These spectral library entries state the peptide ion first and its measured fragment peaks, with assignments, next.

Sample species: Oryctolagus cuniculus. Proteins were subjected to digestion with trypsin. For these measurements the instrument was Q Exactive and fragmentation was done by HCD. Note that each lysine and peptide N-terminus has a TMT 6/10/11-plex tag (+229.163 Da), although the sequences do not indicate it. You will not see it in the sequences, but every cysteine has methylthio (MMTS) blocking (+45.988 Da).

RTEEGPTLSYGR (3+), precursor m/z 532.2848
100.051 / 16
102.055 / 42 = E immonium
110.072 / 14
112.087 / 27 = R-NH3 immonium
115.087 / 19
116.071 / 27
136.076 / 100 = Y immonium
155.082 / 17 = int(GP)
158.092 / 51 = y1-NH3
171.113 / 25 = int(PT-CO)
173.092 / 9
175.119 / 78 = y1
193.639 / 11 = b1++
199.108 / 10 = int(PT)
201.123 / 19 = int(LS)
215.114 / 38 = y2-NH3
223.107 / 26 = int(SY-CO)
230.171 / 81 = intact tag
232.140 / 35 = y2
238.118 / 10 = int(GPT-H2O)
251.102 / 10 = int(SY)
256.129 / 10 = int(GPT)
294.687 / 35
301.243 / 11
308.684 / 27 = b3++
315.260 / 12
343.254 / 14
359.208 / 49
373.205 / 35 = b4++
376.275 / 10
378.177 / 15 = y3-NH3
387.719 / 9
395.203 / 16 = y3
401.716 / 31 = b5++
414.292 / 10
417.244 / 9
450.243 / 16 = b6++
470.293 / 11 = b2-NH3
482.235 / 89 = y4
486.769 / 33
491.762 / 16 = b7-H2O++
500.766 / 23 = b7++
500.789 / 9
526.281 / 12 = precursor-H2O+++
543.310 / 16
548.303 / 9 = b8-H2O++
557.307 / 10 = b8++
591.818 / 12 = b9-H2O++
595.320 / 58 = y5
599.335 / 38 = b3-NH3
600.824 / 22 = b9++
649.391 / 12
696.367 / 34 = y6
719.861 / 19
720.428 / 20
728.377 / 20 = b4-NH3
745.402 / 9 = b4
785.397 / 33 = b5-NH3
793.418 / 21 = y7
802.420 / 12 = b5
850.439 / 36 = y8
904.545 / 13
905.547 / 25
908.555 / 12
Posterior probability: 99%

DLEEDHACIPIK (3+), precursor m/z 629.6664
100.966 / 3
101.071 / 5
101.948 / 3
108.796 / 3
110.072 / 100 = H immonium
110.075 / 6
136.076 / 3
137.831 / 3
201.598 / 3
230.170 / 10 = intact tag
293.710 / 6 = y3++
294.964 / 3
314.044 / 3
317.373 / 3
367.229 / 4
376.276 / 19 = y1
430.416 / 3
463.247 / 4
470.732 / 20
475.724 / 5 = b6-H2O++
484.730 / 26 = b6++
489.359 / 4 = y2
520.248 / 17 = b7++
553.310 / 9
554.760 / 7
586.412 / 34 = y3
587.324 / 5 = b3
716.366 / 7 = b4
764.397 / 5
790.143 / 5
797.430 / 4
828.070 / 4
831.393 / 43 = b5
972.445 / 4
1037.289 / 4
1520.977 / 4
1596.523 / 4
Posterior probability: 99%

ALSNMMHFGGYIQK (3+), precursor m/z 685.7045
101.203 / 2
104.053 / 19 = M immonium
107.950 / 2
110.072 / 100 = H immonium
110.077 / 2
120.081 / 5 = F immonium
136.076 / 5 = Y immonium
175.119 / 2
176.829 / 2
228.494 / 2
228.504 / 3
230.170 / 18 = intact tag
248.181 / 2
257.139 / 6 = int(HF-CO)
262.118 / 2 = int(FGG)
269.106 / 4 = int(MH)
285.134 / 3 = int(HF)
301.207 / 5 = b1
318.478 / 2
376.275 / 9 = y1
386.296 / 2 = a2
397.185 / 3
414.291 / 3 = b2
447.565 / 2
487.308 / 4 = y2-NH3
498.703 / 2
501.324 / 3 = b3
504.334 / 14 = y2
507.755 / 4 = b7++
508.257 / 4 = b7++ isotope
557.650 / 2
587.370 / 2 = a4
615.366 / 26 = b4
617.417 / 4 = y3
705.844 / 2
718.411 / 7 = a5
746.405 / 25 = b5
837.502 / 5 = y5
849.447 / 4 = a6
877.447 / 18 = b6
894.526 / 12 = y6
961.567 / 2
1041.588 / 7 = y7
1046.991 / 2
1173.252 / 2
1173.413 / 2
1178.648 / 4 = y8
1672.979 / 3
1714.264 / 2
Posterior probability: 99%

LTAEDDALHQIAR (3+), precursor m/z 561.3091
102.055 / 14 = E immonium
110.071 / 100 = H immonium
112.087 / 5 = R-NH3 immonium
115.087 / 3
120.081 / 10
124.546 / 3
145.097 / 4
155.093 / 4
156.077 / 4
158.092 / 9 = y1-NH3
159.076 / 5
175.119 / 20 = y1
176.332 / 3
181.448 / 3
203.825 / 3
214.155 / 5
229.129 / 9 = y2-NH3
230.170 / 47 = intact tag
231.061 / 4 = int(DD)
246.156 / 10 = y2
248.181 / 15
249.098 / 4
251.150 / 4 = int(LH)
266.125 / 10 = int(HQ)
272.172 / 4
295.163 / 7
307.679 / 5
312.682 / 26 = y5++
313.244 / 3
315.259 / 9 = a1
332.597 / 3
343.254 / 12 = b1
359.240 / 15 = y3
376.275 / 9
377.736 / 3
392.125 / 3
444.300 / 11 = b2
450.244 / 4 = int(ALHQ)
452.260 / 7
469.287 / 5 = y4-H2O
470.276 / 6 = y4-NH3
471.350 / 4
487.298 / 41 = y4
515.339 / 15 = b3
522.278 / 3
589.836 / 3
607.330 / 5 = y5-NH3
624.357 / 31 = y5
644.380 / 10 = b4
737.438 / 7 = y6
750.387 / 6
759.407 / 17 = b5
790.111 / 5
808.475 / 7 = y7
873.428 / 4
874.434 / 50 = b6
917.478 / 7 = a7
945.474 / 14 = b7
1039.005 / 4
1058.549 / 8 = b8
1090.875 / 4
1329.511 / 4
1423.111 / 4
1600.149 / 4
Posterior probability: 99%